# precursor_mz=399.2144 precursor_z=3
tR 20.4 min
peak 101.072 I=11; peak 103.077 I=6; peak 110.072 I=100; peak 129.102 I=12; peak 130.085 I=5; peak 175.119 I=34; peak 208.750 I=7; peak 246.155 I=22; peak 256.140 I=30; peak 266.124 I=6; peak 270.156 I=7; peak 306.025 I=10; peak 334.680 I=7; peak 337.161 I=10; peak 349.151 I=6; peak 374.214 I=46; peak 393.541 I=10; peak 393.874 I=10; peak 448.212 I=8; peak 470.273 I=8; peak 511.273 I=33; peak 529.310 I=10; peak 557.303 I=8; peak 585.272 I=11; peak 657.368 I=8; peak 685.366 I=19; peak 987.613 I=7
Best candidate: [Acetyl]-RALSSQHQAR 0.85
PTMs: acetylation on the N-terminus; Calculated mass: 1194.6218 Da; Precursor mass error: -0.3 ppm; Intensity explained: 82%; Bonds covered: 7 of 9; Protein's organism: Homo sapiens; Neutral mass: 1194.621 Da
Marked peaks:
peak 101.072 I=11 <imm Q>; peak 103.077 I=6 <unknown>; peak 110.072 I=100 <imm H>; peak 129.102 I=12 <unknown>; peak 130.085 I=5 <unknown>; peak 175.119 I=34 <y1>; peak 208.750 I=7 <unknown>; peak 246.155 I=22 <y2>; peak 256.140 I=30 <y4 2+>; peak 266.124 I=6 <internal QH>; peak 270.156 I=7 <b2>; peak 306.025 I=10 <unknown>; peak 334.680 I=7 <unknown>; peak 337.161 I=10 <internal HQA>; peak 349.151 I=6 <unknown>; peak 374.214 I=46 <y3>; peak 393.541 I=10 <prec-NH3 3+>; peak 393.874 I=10 <prec-NH3 3+ M+1>; peak 448.212 I=8 <unknown>; peak 470.273 I=8 <b4>; peak 511.273 I=33 <y4>; peak 529.310 I=10 <a5>; peak 557.303 I=8 <b5>; peak 585.272 I=11 <unknown>; peak 657.368 I=8 <a6>; peak 685.366 I=19 <b6>; peak 987.613 I=7 <unknown>

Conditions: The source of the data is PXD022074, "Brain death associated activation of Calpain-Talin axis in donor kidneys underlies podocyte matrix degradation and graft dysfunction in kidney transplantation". Taxonomy: Homo sapiens. Sample conditions: run type: fraction series; material: kidney cortex biopsy, pooled; fraction: gel slice 10. Proteolysis was carried out with trypsin. Acquired on Q Exactive HF.